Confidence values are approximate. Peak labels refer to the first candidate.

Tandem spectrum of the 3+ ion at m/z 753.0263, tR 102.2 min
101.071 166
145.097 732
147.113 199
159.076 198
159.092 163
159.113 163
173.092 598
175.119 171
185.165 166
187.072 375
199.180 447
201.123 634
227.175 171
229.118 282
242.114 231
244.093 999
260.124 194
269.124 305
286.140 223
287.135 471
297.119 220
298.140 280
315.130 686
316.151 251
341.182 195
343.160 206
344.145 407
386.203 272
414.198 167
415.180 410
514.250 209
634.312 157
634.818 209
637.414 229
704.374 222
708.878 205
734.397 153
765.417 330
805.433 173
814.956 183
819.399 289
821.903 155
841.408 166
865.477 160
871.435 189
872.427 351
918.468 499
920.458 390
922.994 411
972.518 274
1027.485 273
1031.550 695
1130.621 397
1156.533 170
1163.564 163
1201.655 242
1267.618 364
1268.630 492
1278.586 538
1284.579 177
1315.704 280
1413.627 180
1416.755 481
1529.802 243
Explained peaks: {"147.113": "y1", "841.408": "y7", "1027.485": "y8", "514.250": "y8++", "1156.533": "y9", "1284.579": "y10", "1413.627": "y11", "173.092": "b2", "260.124": "b3", "242.114": "b3-H2O", "341.182": "b4-H2O", "145.097": "a2", "101.071": "Imm-Q", "159.092": "Imm-W"}
Ranked matches: {"TASVTAAELEQEWEDEAHLK": "90%"}
Mods: none | Molecular formula: C97H149N25O37 | Precursor error: +1.1 ppm | Bond coverage: 8 of 19 | Order not shown by the fragments: T1-A2, V4-L9, E14-L19
Apparently also in the isolation window: ADGAVDTVITNAVIVDHSGIYK, charge 3, m/z 753.39; its peaks: b2 187.072, b3 244.093, b4 315.130, b5 414.198, y6 704.374, y7 819.399, y8 918.468, y9 1031.550, y10 1130.621, y11 1201.655, y12 1315.704, y13 1416.755

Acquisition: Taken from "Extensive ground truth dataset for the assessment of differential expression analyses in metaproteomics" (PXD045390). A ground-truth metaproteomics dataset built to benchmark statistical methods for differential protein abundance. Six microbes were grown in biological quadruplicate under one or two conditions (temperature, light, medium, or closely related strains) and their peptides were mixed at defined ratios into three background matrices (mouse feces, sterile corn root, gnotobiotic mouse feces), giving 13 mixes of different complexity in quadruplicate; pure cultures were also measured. Enzyme used for proteolysis: trypsin. These are HCD spectra acquired on Orbitrap Exploris 480.